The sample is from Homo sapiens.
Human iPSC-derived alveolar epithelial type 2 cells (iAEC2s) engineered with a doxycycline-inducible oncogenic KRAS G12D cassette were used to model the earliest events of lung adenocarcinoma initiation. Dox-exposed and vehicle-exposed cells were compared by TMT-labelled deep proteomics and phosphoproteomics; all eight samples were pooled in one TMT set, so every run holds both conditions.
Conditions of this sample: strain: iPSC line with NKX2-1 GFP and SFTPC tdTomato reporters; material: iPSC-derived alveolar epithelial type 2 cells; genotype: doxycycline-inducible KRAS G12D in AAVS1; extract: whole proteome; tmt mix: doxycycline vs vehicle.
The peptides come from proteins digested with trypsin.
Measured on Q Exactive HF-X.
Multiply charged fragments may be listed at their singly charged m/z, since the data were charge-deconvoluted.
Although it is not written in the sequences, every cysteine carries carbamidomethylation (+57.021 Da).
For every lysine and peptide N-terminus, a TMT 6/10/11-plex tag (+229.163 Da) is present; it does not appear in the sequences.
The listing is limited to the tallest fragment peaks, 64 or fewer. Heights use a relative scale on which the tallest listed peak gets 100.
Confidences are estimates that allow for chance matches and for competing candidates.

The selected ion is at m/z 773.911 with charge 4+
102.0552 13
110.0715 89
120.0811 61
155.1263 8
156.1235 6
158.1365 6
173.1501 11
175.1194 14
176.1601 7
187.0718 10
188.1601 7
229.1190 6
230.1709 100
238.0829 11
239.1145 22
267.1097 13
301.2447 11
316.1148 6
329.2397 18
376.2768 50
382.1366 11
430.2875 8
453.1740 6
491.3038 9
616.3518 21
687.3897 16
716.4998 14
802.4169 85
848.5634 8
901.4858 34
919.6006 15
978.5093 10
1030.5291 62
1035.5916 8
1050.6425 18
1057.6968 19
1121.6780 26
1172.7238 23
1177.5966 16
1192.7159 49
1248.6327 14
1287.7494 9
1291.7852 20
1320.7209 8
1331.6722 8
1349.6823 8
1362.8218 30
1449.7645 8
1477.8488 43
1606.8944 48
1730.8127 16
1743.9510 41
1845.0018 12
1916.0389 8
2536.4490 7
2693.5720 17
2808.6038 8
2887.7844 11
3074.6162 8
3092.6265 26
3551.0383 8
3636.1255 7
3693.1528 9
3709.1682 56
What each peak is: 376.2768 [y1 +K]; 491.3038 [y2 +D]; 848.5634 [y3 +K]; 919.6006 [y4 +A]; 1050.6425 [y5 +M]; 1121.6780 [y6 +A]; 1192.7159 [y7 +A]; 1291.7852 [y8 +V]; 1362.8218 [y9 +A]; 1477.8488 [y10 +D]; 1606.8944 [y11 +E]; 1743.9510 [y12 +H]; 1845.0018 [y13 +T]; 1916.0389 [y14 +A]; 329.2397 [b1 +V]; 430.2875 [b2 +T]; 616.3518 [b4 +GE]; 687.3897 [b5 +A]; 802.4169 [b6 +D]; 901.4858 [b7 +V]; 1030.5291 [b8 +E]; 1177.5966 [b9 +F]; 1248.6327 [b10 +A]; 1349.6823 [b11 +T]; 1730.8127 [b14 +HED]; 1331.6722 [b11-H2O]; 301.2447 [a1]; 3092.6265 [precursor]; 187.0718 [int. GE]; 229.1190 [int. VE]; 239.1145 [int. TH]; 267.1097 [int. HE]; 316.1148 [int. EAD]; 382.1366 [int. HED]; 453.1740 [int. HEDA]; 102.0552 [E immonium]; 110.0715 [H immonium]; 120.0811 [F immonium]; 230.1709 [intact tag]
Peptide: VTGEADVEFATHEDAVAAMAKDK (confidence 99%)
Chemical formula: C126[13C]12H221N30[15N]3O44S
Calculated monoisotopic mass: 3091.6105 Da
Backbone bonds with an ion: 21 of 22
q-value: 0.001
Measured neutral mass: 3091.615 Da
Stretches of unproven order: G3-E4